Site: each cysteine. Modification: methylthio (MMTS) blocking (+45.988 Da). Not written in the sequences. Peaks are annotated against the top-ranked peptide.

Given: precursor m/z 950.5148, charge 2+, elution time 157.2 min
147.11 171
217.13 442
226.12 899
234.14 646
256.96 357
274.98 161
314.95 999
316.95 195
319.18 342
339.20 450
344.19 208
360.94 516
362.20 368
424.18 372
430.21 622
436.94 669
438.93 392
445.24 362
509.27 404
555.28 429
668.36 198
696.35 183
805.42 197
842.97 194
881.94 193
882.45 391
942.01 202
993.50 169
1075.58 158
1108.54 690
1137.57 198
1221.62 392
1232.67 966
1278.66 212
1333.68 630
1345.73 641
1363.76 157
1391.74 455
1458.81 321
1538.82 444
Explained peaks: y1 +K (147.11); y2 +S (234.14); y7 (805.42); b5 (555.28); b6 +I (668.36); b11 (1232.67); b4-H2O (424.18); parent-NH3(2+) (942.01); PQL internal (339.20)
Proposed peptide: ESPQLISNIIHSLYASK, probability 90%
Modifications: none; Chemical formula: C85H138N22O27; Explained intensity: 23%; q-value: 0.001; From protein: NAD-specific glutamate dehydrogenase (GDH2, P33327); Residues: 81-97; Neutral mass: 1899.015 Da; Stretches of unproven order: E1-L5, S7-I10, S12-A15

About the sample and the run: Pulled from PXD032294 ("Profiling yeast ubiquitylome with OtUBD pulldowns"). The material is from Saccharomyces cerevisiae. The proteins underwent trypsin digestion. Measured on Q Exactive.